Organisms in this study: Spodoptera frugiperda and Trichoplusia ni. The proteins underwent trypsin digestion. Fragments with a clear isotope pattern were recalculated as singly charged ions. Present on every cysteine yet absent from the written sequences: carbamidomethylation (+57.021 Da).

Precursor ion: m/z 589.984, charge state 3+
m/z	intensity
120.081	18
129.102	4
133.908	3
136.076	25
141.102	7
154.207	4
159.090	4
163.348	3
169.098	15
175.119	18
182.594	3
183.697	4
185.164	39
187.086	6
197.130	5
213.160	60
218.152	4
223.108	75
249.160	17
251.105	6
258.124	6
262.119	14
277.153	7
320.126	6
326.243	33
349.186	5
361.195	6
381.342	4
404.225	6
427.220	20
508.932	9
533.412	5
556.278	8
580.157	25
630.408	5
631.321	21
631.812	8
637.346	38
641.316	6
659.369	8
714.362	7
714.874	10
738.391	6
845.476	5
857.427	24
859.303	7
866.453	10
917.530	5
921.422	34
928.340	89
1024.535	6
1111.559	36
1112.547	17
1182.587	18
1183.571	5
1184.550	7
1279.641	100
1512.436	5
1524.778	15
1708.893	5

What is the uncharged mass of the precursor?
Computed: 1766.930 Da. Method: (m/z − 1.00728) × 3.

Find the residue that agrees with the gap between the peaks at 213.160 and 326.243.
The two peaks differ by 113.083; this matches leucine or isoleucine (L/I), residue mass 113.084.

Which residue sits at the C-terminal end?
It is arginine (R).

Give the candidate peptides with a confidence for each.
{"LVLYPASGTQTPHLDR": 0.99}

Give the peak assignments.
y(12) (1279.64), b(2) (213.16), a(2) (185.16), y(5) (637.35), y(10) (1111.56), b(3) (326.24), Imm-Y (136.08), y(12)-H2O^2 (631.32), y(11) (1182.59), y(1) (175.12), internal LY-CO (249.16), internal PA (169.10), y(7) (866.45), y(12)-NH3^2 (631.81), y(10)^2 (556.28), internal PA-CO (141.10), internal LY (277.15), y(6) (738.39)

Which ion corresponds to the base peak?
m/z 1279.641 corresponds to y(12), i.e. the last 12 residues (PASGTQTPHLDR), charge 1+.

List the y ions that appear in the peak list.
y1, y5, y6, y7, y10, y11 and y12.

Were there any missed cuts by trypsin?
Missed cleavages: none.

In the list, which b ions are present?
b2 and b3.